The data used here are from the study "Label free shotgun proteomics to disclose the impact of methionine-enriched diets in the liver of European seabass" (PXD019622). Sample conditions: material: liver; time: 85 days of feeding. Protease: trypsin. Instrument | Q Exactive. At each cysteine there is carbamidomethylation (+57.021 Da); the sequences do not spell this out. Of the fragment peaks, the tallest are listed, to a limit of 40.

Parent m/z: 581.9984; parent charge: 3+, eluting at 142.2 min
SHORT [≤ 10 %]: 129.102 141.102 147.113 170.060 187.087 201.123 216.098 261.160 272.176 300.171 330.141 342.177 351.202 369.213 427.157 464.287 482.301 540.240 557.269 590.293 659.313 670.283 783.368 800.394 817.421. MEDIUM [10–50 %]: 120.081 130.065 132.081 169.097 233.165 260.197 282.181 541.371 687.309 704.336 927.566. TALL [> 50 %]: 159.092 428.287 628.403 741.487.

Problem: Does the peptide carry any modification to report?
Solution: No modifications to list.

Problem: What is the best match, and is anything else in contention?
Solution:
* IFNTNNLWISLPAIK (99%)

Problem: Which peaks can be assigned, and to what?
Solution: 147.113 y1, 260.197 y2, 428.287 y4, 541.371 y5, 628.403 y6, 741.487 y7, 927.566 y8, 464.287 y8(2+), 261.160 b2, 590.293 b5, 704.336 b6, 817.421 b7, 129.102 y1-H2O, 687.309 b6-NH3, 800.394 b7-NH3, 233.165 a2, 141.102 internal-PA-CO, 169.097 internal-PA, 201.123 internal-IS, 216.098 internal-NT, 272.176 internal-LW-CO, 282.181 internal-LPA, 300.171 internal-LW, 330.141 internal-NTN, 342.177 internal-NNL, 369.213 internal-SLPA, 120.081 immonium F, 159.092 immonium W

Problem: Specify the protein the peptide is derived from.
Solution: UTP--glucose-1-phosphate uridylyltransferase (LOC127355046, A0A8C4E224), residues 327 to 341.

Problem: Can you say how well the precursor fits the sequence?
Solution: Calculated m/z: 581.9979; error: +0.8 ppm.

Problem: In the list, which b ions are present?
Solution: b2, b5, b6 and b7.